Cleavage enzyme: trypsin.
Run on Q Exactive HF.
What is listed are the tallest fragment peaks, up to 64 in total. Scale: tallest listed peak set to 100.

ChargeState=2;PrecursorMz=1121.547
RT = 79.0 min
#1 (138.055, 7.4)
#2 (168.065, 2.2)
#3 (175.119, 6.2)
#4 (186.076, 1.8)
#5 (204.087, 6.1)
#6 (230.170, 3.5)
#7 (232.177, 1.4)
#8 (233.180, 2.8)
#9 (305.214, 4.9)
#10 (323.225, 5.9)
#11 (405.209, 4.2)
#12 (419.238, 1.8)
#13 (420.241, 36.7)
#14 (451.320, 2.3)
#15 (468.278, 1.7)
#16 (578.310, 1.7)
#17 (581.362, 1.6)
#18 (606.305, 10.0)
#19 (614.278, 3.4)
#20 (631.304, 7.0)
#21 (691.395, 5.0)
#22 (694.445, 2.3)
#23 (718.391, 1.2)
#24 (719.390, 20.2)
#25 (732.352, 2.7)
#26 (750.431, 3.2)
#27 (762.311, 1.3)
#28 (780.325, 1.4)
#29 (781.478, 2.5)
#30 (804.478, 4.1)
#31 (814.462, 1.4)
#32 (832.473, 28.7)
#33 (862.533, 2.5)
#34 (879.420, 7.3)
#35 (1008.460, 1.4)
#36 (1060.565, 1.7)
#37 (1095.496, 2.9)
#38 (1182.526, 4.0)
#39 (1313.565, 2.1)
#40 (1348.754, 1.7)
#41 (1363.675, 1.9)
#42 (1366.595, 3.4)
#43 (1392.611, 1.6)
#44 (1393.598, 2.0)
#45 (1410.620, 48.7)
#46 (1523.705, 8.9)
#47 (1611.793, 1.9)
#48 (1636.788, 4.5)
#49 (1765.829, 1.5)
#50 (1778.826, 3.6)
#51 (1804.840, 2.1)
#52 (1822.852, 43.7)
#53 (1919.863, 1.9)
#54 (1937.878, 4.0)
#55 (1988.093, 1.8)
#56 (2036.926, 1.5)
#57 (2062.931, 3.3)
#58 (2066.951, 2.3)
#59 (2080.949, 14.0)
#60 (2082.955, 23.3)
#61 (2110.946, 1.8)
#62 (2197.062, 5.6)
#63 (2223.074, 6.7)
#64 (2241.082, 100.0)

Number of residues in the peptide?
Residues: 17.

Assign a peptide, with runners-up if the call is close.
(+304.21)-N(+0.98)GEIIPMSSEFTPETER
Confidence: 0.99

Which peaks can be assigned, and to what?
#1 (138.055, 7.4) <unassigned>
#2 (168.065, 2.2) <unassigned>
#3 (175.119, 6.2) <y1>
#4 (186.076, 1.8) <unassigned>
#5 (204.087, 6.1) <unassigned>
#6 (230.170, 3.5) <unassigned>
#7 (232.177, 1.4) <unassigned>
#8 (233.180, 2.8) <unassigned>
#9 (305.214, 4.9) <intact tag>
#10 (323.225, 5.9) <unassigned>
#11 (405.209, 4.2) <y3>
#12 (419.238, 1.8) <unassigned>
#13 (420.241, 36.7) <b1>
#14 (451.320, 2.3) <unassigned>
#15 (468.278, 1.7) <unassigned>
#16 (578.310, 1.7) <a3>
#17 (581.362, 1.6) <unassigned>
#18 (606.305, 10.0) <b3>
#19 (614.278, 3.4) <y5-NH3>
#20 (631.304, 7.0) <y5>
#21 (691.395, 5.0) <a4>
#22 (694.445, 2.3) <unassigned>
#23 (718.391, 1.2) <unassigned>
#24 (719.390, 20.2) <b4>
#25 (732.352, 2.7) <y6>
#26 (750.431, 3.2) <unassigned>
#27 (762.311, 1.3) <unassigned>
#28 (780.325, 1.4) <unassigned>
#29 (781.478, 2.5) <unassigned>
#30 (804.478, 4.1) <a5>
#31 (814.462, 1.4) <b5-H2O>
#32 (832.473, 28.7) <b5>
#33 (862.533, 2.5) <unassigned>
#34 (879.420, 7.3) <y7>
#35 (1008.460, 1.4) <y8>
#36 (1060.565, 1.7) <b7>
#37 (1095.496, 2.9) <y9>
#38 (1182.526, 4.0) <y10>
#39 (1313.565, 2.1) <y11>
#40 (1348.754, 1.7) <unassigned>
#41 (1363.675, 1.9) <b10>
#42 (1366.595, 3.4) <unassigned>
#43 (1392.611, 1.6) <y12-H2O>
#44 (1393.598, 2.0) <y12-NH3>
#45 (1410.620, 48.7) <y12>
#46 (1523.705, 8.9) <y13>
#47 (1611.793, 1.9) <b12>
#48 (1636.788, 4.5) <y14>
#49 (1765.829, 1.5) <y15>
#50 (1778.826, 3.6) <unassigned>
#51 (1804.840, 2.1) <y16-H2O>
#52 (1822.852, 43.7) <y16>
#53 (1919.863, 1.9) <unassigned>
#54 (1937.878, 4.0) <unassigned>
#55 (1988.093, 1.8) <unassigned>
#56 (2036.926, 1.5) <unassigned>
#57 (2062.931, 3.3) <unassigned>
#58 (2066.951, 2.3) <unassigned>
#59 (2080.949, 14.0) <unassigned>
#60 (2082.955, 23.3) <unassigned>
#61 (2110.946, 1.8) <unassigned>
#62 (2197.062, 5.6) <unassigned>
#63 (2223.074, 6.7) <unassigned>
#64 (2241.082, 100.0) <unassigned>

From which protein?
Protein phosphatase 1H (Ppm1h, Q5M821), residues 295 to 311.

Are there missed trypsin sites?
None present.

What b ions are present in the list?
b1, b3, b4, b5, b7, b10 and b12.

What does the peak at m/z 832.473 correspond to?
m/z 832.473 = b5; the first 5 residues (NGEII), charge 1+.